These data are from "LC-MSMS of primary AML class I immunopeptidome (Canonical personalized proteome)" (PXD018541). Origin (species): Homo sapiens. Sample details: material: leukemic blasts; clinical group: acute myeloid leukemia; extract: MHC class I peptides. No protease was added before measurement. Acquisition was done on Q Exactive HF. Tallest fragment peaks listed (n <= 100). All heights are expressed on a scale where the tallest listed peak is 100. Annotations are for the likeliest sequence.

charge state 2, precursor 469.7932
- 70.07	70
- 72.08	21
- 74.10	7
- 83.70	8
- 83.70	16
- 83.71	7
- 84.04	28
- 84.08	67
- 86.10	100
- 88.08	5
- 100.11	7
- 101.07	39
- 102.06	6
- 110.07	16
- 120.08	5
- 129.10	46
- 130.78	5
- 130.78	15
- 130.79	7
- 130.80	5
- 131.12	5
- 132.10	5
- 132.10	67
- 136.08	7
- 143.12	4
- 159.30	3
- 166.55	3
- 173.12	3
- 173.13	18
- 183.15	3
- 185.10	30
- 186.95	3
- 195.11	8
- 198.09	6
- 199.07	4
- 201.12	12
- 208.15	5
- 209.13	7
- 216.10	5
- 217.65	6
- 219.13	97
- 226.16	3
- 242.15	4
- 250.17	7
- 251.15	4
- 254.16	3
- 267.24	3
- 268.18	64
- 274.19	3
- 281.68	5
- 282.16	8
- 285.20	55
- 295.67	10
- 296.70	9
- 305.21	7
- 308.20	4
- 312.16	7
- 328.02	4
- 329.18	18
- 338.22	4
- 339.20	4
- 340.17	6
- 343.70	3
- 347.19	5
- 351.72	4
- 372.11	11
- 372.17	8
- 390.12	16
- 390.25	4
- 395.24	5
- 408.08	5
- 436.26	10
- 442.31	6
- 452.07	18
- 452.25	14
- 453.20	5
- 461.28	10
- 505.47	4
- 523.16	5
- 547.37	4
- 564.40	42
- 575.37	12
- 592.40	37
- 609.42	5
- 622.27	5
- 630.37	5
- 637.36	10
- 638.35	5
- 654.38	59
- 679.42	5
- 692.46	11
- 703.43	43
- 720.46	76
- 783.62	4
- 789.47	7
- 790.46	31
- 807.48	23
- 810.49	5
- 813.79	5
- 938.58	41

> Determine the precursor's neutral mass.
First m/z − 1.00728, then × 2: 937.572 Da.

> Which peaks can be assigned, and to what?
m/z 132.10: y1
m/z 219.13: y2
m/z 347.19: y3
m/z 654.38: y6
m/z 810.49: y7
m/z 285.20: b2
m/z 592.40: b5
m/z 296.70: b5²⁺
m/z 720.46: b6
m/z 807.48: b7
m/z 201.12: y2-H2O
m/z 329.18: y3-H2O
m/z 637.36: y6-NH3
m/z 268.18: b2-NH3
m/z 575.37: b5-NH3
m/z 703.43: b6-NH3
m/z 351.72: b6-H2O²⁺
m/z 789.47: b7-H2O
m/z 790.46: b7-NH3
m/z 395.24: b7-H2O²⁺
m/z 564.40: a5
m/z 692.46: a6
m/z 461.28: p-NH3²⁺
m/z 938.58: p
m/z 195.11: internal-PP
m/z 198.09: internal-QS-H2O
m/z 216.10: internal-QS
m/z 242.15: internal-LQ
m/z 254.16: internal-RP
m/z 308.20: internal-PPL
m/z 339.20: internal-PLQ
m/z 436.26: internal-PPLQ
m/z 70.07: P immonium
m/z 84.04: Q-NH3 immonium
m/z 84.08: K-NH3 immonium
m/z 86.10: L/I immonium
m/z 101.07: Q immonium

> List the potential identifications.
KRPPLQSL (confident)

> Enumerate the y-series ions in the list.
y1, y2, y3, y6 and y7.

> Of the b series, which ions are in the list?
b2, b5, b6 and b7.

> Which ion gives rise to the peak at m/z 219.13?
m/z 219.13 corresponds to y2, i.e. the last 2 residues (SL), charge 1+.